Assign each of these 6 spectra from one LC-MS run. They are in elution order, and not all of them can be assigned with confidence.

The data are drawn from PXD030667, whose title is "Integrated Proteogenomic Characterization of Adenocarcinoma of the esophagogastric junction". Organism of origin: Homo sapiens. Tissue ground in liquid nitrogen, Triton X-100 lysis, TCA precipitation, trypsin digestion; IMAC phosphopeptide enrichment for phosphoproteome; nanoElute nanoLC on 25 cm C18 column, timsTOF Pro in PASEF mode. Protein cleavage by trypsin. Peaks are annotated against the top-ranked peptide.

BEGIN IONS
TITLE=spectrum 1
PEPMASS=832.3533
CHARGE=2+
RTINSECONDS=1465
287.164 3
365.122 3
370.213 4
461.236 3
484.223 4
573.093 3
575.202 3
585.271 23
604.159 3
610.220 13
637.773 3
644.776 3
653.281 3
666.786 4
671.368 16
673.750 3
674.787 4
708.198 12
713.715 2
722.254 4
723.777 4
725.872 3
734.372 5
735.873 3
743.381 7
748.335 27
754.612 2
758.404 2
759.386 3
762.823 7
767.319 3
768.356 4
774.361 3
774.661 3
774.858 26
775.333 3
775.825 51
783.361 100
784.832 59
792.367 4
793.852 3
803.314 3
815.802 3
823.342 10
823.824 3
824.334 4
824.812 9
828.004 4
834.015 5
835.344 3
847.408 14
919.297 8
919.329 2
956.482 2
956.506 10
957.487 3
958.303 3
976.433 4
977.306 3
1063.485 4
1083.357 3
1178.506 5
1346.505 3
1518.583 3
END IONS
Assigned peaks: 365.122 [b3-H2O], 461.236 [y4], 610.220 [b6-H3PO4], 671.368 [y6], 708.198 [b6], 758.404 [y7], 783.361 [precursor-H3PO4^2], 823.342 [precursor-H2O^2], 956.506 [y9], 1518.583 [y14-NH3]
Leading candidate: KSS(ph)TGS(ph)PTSPLNAEK
Confidence: 0.35
Other contenders: KS(ph)STGS(ph)PTSPLNAEK (0.25); KS(ph)S(ph)TGSPTSPLNAEK (0.10); KSST(ph)GS(ph)PTSPLNAEK (0.10)
Protein: Myosin light chain kinase, smooth muscle (MYLK, Q15746)

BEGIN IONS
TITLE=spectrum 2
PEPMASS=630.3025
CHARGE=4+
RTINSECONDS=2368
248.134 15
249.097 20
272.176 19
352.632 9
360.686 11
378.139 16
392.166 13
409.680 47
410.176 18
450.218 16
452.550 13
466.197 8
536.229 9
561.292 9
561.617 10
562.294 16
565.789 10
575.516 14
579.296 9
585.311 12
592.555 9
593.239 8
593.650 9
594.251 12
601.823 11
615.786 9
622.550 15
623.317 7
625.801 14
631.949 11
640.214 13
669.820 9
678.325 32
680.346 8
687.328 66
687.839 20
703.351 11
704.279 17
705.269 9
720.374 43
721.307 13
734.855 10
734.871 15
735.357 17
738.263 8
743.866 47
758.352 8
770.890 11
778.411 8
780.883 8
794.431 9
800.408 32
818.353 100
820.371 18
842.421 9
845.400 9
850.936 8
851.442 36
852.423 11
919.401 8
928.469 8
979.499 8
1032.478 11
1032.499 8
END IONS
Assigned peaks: 248.134 [y5-H3PO4^2], 249.097 [b2-NH3], 272.176 [y2], 378.139 [b3-NH3], 409.680 [y7^2], 466.197 [b4], 536.229 [y4], 565.789 [b10^2], 593.239 [y5], 623.317 [y6-H3PO4], 625.801 [precursor-H2O^4], 678.325 [b12-H2O^2], 687.328 [b12^2], 704.279 [y6-NH3], 720.374 [y7-H3PO4], 721.307 [y6], 734.871 [b13-H2O^2], 735.357 [b13-NH3^2], 743.866 [b13^2], 800.408 [b14^2], 818.353 [y7], 842.421 [b15-NH3^2], 850.936 [b15^2], 919.401 [y8], 1032.478 [y9]
Leading candidate: QHEAPSNRPLNELLTPQGPS(ph)PR
Confidence: 0.90
Molecular formula: C104H169N34O37P
Calculated monoisotopic mass: 2517.2125 Da
Protein: Serine/threonine-protein kinase A-Raf (ARAF, P10398)

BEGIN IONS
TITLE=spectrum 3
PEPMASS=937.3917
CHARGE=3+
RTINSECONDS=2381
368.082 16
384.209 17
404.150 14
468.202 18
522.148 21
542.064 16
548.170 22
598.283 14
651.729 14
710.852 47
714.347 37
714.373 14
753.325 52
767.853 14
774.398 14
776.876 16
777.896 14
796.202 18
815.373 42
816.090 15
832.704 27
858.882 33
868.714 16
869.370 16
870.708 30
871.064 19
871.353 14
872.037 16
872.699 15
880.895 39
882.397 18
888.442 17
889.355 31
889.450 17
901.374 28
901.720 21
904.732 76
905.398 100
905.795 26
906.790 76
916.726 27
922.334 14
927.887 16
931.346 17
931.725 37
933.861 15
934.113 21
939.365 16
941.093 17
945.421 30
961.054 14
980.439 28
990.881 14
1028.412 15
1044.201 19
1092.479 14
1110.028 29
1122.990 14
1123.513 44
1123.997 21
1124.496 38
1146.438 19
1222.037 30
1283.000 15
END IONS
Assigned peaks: 368.082 [b3], 468.202 [b5-H3PO4], 548.170 [b5-H2O], 714.347 [y14^2], 753.325 [b8-H3PO4], 880.895 [y17^2], 888.442 [y8], 889.450 [y8 13C], 904.732 [precursor-H3PO4^3], 922.334 [b9], 931.725 [precursor-NH3^3], 980.439 [y19^2], 1122.990 [y22^2], 1222.037 [y24^2], 1283.000 [b25^2]
Leading candidate: AES(ph)PTPGMAQGM(ox)EPGAGQEGAMFVHAR
Confidence: 0.85
Molecular formula: C113H177N34O42PS3
Calculated monoisotopic mass: 2809.1659 Da
Protein: Vacuolar fusion protein MON1 homolog A (MON1A, Q86VX9)

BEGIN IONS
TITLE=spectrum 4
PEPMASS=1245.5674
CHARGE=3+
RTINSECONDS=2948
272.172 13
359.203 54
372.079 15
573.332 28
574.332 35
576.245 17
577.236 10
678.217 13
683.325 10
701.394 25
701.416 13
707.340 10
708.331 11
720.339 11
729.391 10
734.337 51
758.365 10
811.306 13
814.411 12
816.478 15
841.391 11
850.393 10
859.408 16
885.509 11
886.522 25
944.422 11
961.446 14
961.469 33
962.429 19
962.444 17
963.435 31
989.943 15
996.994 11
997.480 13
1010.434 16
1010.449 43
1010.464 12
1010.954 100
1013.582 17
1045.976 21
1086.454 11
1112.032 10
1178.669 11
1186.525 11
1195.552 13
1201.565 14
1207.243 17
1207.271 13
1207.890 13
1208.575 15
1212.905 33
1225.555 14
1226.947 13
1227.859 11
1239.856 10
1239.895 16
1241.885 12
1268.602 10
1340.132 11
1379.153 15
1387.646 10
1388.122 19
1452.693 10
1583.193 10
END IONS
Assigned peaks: 272.172 [y2], 359.203 [y3], 573.332 [y5], 576.245 [internal-PSYPM], 701.394 [y6], 708.331 [b12^2], 734.337 [b6], 885.509 [y8], 944.422 [b8-H2O], 961.469 [y18-H3PO4^2], 962.429 [b8], 962.444 [b17-H2O^2], 996.994 [y19-H3PO4^2], 1010.449 [y18^2], 1010.954 [y18^2 13C], 1013.582 [y9], 1045.976 [y19^2], 1212.905 [precursor-H3PO4^3], 1239.895 [precursor-NH3^3], 1268.602 [b11-H2O]
Leading candidate: EKEPSYPMPVQETQAPES(ph)PGENSEQALQTLSPR
Confidence: 0.45
Other contenders: EKEPSYPMPVQETQAPESPGENS(ph)EQALQTLSPR (0.40)
Protein: Mitochondrial antiviral-signaling protein (MAVS, Q7Z434)

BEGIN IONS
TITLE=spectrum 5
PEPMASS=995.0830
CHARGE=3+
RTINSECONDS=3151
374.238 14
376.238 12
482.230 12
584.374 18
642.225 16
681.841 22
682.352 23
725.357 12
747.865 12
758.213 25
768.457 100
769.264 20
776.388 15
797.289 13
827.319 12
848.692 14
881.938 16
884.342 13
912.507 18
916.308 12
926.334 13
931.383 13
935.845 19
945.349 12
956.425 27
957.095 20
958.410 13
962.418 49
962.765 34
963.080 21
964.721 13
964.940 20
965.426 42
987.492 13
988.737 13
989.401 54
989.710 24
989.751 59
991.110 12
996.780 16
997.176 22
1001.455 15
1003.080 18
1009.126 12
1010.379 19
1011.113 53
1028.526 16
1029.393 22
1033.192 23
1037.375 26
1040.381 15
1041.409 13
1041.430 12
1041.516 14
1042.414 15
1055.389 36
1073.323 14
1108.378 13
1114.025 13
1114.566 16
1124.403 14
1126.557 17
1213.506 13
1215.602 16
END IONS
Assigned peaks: 374.238 [y4], 584.374 [y6], 681.841 [y14^2], 758.213 [b6], 768.457 [y8], 912.507 [y10], 956.425 [y19-NH3^2], 962.418 [precursor-H3PO4^3], 964.940 [y19^2], 989.401 [precursor-NH3^3], 1037.375 [b9-H2O], 1055.389 [b9], 1114.566 [y12], 1124.403 [b10-H2O], 1215.602 [y13]
Leading candidate: M(ox)QNNSS(ph)PSISPNTS(ph)FTSDGSPSPLGGIK
Confidence: 0.25
Other contenders: M(ox)QNNSS(ph)PSIS(ph)PNTSFTSDGSPSPLGGIK (0.20); M(ox)QNNSS(ph)PSISPNT(ph)SFTSDGSPSPLGGIK (0.10); M(ox)QNNS(ph)SPSISPNTS(ph)FTSDGSPSPLGGIK (0.05)

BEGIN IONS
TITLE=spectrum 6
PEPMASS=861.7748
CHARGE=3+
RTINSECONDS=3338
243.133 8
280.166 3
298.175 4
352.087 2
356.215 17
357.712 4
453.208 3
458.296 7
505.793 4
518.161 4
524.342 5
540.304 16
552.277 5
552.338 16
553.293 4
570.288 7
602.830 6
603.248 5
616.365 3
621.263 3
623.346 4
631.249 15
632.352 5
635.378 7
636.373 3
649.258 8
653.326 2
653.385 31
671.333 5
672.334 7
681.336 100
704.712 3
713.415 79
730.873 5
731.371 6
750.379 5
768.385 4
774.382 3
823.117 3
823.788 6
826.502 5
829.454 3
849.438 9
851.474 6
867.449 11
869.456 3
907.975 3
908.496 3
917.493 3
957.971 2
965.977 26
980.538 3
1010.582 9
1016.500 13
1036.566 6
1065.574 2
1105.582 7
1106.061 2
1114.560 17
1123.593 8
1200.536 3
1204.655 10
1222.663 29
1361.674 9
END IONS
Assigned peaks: 243.133 [b2], 280.166 [internal-PVT-H2O], 298.175 [internal-PVT], 352.087 [internal-PSS(ph)], 356.215 [b3], 458.296 [y4], 505.793 [y10^2], 524.342 [a5], 540.304 [y11-H3PO4^2], 552.338 [b5], 553.293 [internal-PVTPTG], 570.288 [internal-PTGQSV], 616.365 [y6], 632.352 [y13-H3PO4^2], 635.378 [b6-H2O], 649.258 [internal-PSS(ph)PSI], 653.385 [b6], 672.334 [y13-H2O^2], 681.336 [y13^2], 713.415 [y7], 730.873 [y14^2], 731.371 [y14^2 13C], 774.382 [y15^2], 826.502 [y8], 851.474 [b8], 908.496 [b9], 965.977 [y19^2], 1010.582 [y10], 1016.500 [y20^2], 1036.566 [b10], 1065.574 [y22-H3PO4^2], 1105.582 [b11-H2O], 1114.560 [y22^2], 1123.593 [b11], 1204.655 [b12-H2O], 1222.663 [b12], 1361.674 [y13]
Leading candidate: IEIPVTPTGQSVPSS(ph)PSIPGTPTLK
Confidence: 0.90
Other contenders: IEIPVTPTGQSVPS(ph)SPSIPGTPTLK (0.10)
Molecular formula: C112H188N27O40P
Calculated monoisotopic mass: 2582.3245 Da
Protein: mRNA (2'-O-methyladenosine-N(6)-)-methyltransferase (PCIF1, Q9H4Z3)